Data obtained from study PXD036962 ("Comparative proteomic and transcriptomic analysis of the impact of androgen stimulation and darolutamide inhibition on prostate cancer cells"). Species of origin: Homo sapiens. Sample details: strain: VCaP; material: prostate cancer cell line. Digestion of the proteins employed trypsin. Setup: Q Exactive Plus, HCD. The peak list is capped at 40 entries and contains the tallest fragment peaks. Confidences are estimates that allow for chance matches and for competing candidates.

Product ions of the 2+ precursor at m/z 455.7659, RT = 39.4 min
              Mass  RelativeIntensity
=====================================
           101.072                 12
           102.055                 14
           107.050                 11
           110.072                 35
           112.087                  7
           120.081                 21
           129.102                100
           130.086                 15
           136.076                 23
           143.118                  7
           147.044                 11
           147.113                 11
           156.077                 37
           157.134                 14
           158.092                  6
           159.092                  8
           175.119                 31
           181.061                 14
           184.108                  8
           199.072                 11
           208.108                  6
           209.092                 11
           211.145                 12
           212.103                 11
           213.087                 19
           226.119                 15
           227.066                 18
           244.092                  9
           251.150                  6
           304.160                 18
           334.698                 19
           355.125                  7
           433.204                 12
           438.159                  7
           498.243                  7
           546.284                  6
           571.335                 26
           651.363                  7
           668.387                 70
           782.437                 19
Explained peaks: y1 175.119; y4 571.335; y5 668.387; y5(2+) 334.698; y6 782.437; y1-NH3 158.092; y5-NH3 651.363; b2-NH3 226.119; imm(R-NH3) 112.087; imm(W) 159.092
Assignment: KNPPWIR
Match confidence: 99%
Formula: C43H67N13O9
Precursor error: -1.3 ppm
Backbone bonds with an ion: 4 of 6
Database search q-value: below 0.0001
Protein: Large ribosomal subunit protein uL24m (MRPL24, Q96A35)
Observed mass: 909.517 Da